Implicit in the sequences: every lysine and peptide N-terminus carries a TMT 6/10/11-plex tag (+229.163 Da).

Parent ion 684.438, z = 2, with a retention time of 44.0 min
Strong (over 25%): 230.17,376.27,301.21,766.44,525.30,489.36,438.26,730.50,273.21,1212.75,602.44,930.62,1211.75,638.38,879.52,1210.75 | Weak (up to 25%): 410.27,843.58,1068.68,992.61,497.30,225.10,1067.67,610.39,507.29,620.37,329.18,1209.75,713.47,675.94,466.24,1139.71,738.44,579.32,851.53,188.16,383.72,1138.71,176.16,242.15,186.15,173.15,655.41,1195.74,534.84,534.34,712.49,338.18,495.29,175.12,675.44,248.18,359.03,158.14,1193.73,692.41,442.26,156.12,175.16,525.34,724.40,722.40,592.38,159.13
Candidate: AHSIQIIK, high
Mods: only the fixed ones
Bonds covered: 7 of 7
Protein: Large ribosomal subunit protein eL20 (RpL18A, P41093)
Protein positions: 121-128
Neutral mass: 1366.861 Da
Labelled peaks: 225.10 = internal HS; 230.17 = whole tag; 242.15 = internal IQ; 273.21 = a1; 301.21 = b1; 329.18 = internal SIQ; 338.18 = internal HSI; 376.27 = y1; 383.72 = b5²⁺; 410.27 = a2; 438.26 = b2; 442.26 = internal SIQI; 466.24 = internal HSIQ; 489.36 = y2; 497.30 = a3; 507.29 = b3-H2O; 525.30 = b3; 525.34 = y7-H2O²⁺; 534.34 = y7²⁺; 534.84 = y7²⁺ M+1; 602.44 = y3; 610.39 = a4; 620.37 = b4-H2O; 638.38 = b4; 675.44 = parent-H2O²⁺; 712.49 = y4-H2O; 713.47 = y4-NH3; 730.50 = y4; 738.44 = a5; 766.44 = b5; 843.58 = y5; 851.53 = a6; 879.52 = b6; 930.62 = y6; 992.61 = b7; 1067.67 = y7; 1068.68 = y7 M+1

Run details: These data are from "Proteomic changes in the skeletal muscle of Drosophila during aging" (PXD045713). The sample was prepared from Drosophila melanogaster. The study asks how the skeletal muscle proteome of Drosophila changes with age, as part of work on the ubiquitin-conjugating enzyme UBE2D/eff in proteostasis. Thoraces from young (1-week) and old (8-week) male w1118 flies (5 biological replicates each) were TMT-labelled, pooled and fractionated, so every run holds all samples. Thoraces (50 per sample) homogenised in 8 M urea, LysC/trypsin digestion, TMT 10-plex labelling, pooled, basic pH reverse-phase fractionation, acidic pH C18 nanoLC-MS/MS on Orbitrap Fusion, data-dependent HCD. Sample details: run type: fraction series; strain: w1118; material: thorax (skeletal muscle), male; mixed conditions: age 1 week and 8 weeks; fraction: 4. Digestion was done with trypsin. Instrument and fragmentation method: Orbitrap Fusion, HCD.